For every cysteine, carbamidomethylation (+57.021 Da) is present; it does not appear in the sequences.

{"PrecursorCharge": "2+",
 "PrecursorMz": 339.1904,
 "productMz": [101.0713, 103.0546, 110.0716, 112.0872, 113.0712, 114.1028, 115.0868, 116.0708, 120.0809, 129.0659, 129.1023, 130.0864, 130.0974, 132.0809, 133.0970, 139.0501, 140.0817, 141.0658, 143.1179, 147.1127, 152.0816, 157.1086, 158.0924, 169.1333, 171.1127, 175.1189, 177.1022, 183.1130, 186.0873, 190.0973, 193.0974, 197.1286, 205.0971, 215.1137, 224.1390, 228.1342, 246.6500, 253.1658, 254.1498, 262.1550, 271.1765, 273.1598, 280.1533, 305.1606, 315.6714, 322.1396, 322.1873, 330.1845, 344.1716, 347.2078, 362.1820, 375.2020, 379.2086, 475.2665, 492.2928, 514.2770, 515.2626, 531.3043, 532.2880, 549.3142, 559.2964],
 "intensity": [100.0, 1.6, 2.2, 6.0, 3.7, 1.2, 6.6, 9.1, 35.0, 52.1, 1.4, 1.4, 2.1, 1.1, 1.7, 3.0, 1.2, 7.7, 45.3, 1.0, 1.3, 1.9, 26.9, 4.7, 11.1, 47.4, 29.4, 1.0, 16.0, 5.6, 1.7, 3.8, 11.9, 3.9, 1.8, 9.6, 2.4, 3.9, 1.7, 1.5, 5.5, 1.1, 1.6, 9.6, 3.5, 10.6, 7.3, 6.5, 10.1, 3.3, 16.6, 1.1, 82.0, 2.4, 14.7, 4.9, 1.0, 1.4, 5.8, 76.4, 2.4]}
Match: GAGLGFR, strong, 90% or GAGIGFR, very weak, 5%
Leucine and isoleucine cannot be told apart here.
Monoisotopic mass: 676.3657 Da; Share of listed intensity explained: 84%; Bonds covered: 5 of 6; Measured neutral mass: 676.366 Da; Residues the ladder does not order: G1-A2
Identified fragments under the best match: 175.1189 = y1, 322.1873 = y2, 379.2086 = y3, 492.2928 = y4, 246.6500 = y4^2, 549.3142 = y5, 129.0659 = b2, 186.0873 = b3, 157.1086 = y1-H2O, 305.1606 = y2-NH3, 362.1820 = y3-NH3, 475.2665 = y4-NH3, 532.2880 = y5-NH3, 101.0713 = a2, 158.0924 = a3, 330.1845 = prec-H2O^2, 143.1179 = int. GL-CO, 171.1127 = int. GL, 177.1022 = int. GF-CO, 205.0971 = int. GF, 228.1342 = int. GLG, 375.2020 = int. GLGF, 112.0872 = imm(R-NH3), 120.0809 = imm(F)

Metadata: The biological source of the sample is Rattus norvegicus. Recorded for this sample: method: nanoLC-MS/MS, data-dependent acquisition, label-free. Digestion: trypsin.